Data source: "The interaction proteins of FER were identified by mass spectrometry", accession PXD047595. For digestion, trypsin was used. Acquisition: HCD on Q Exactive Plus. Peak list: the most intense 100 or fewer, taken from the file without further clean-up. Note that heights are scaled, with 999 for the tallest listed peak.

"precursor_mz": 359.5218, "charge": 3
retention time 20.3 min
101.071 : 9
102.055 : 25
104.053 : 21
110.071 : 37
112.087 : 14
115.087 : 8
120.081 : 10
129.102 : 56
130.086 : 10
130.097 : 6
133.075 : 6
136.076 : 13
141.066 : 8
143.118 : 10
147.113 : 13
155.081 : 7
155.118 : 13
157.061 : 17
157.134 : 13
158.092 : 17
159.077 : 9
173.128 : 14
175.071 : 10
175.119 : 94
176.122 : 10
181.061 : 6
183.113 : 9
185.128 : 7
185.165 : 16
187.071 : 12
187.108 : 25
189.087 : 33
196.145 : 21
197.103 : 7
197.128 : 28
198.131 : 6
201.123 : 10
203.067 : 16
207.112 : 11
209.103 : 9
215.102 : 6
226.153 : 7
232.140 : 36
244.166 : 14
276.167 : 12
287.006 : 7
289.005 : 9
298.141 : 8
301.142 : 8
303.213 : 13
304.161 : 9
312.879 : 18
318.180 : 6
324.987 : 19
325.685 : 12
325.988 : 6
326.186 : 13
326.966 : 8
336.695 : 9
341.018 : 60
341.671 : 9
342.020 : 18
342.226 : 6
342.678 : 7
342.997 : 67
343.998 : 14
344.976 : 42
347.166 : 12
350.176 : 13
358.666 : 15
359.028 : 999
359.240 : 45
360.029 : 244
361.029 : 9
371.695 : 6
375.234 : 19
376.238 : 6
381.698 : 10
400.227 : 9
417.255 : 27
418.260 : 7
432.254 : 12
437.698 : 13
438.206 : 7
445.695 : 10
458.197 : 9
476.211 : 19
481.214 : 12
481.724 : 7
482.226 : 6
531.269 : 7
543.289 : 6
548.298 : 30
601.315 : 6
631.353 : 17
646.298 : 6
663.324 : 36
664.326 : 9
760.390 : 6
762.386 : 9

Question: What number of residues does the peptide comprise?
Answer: Residues: 9.

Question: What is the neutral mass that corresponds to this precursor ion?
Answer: That works out to 1075.544 Da: (m/z − 1.00728) × 3.

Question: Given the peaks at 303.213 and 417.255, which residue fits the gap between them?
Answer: The residue matching the gap of 114.042 is asparagine (N), residue mass 114.043.

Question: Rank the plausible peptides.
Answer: KADVDMNKR
Conf.: 99%

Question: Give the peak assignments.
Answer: 104.053: imm. M, 112.087: imm. R-NH3, 158.092: y1-NH3, 175.119: y1, 176.122: y1 iso1, 183.113: b2-NH3, 298.141: b3-NH3, 303.213: y2, 381.698: y6²⁺, 400.227: y3-NH3, 417.255: y3, 418.260: y3 iso1, 531.269: y4-NH3, 548.298: y4, 646.298: y5-NH3, 663.324: y5, 664.326: y5 iso1, 762.386: y6

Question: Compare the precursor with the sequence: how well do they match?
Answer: With a calculated m/z of 359.5221, the error comes to -0.8 ppm.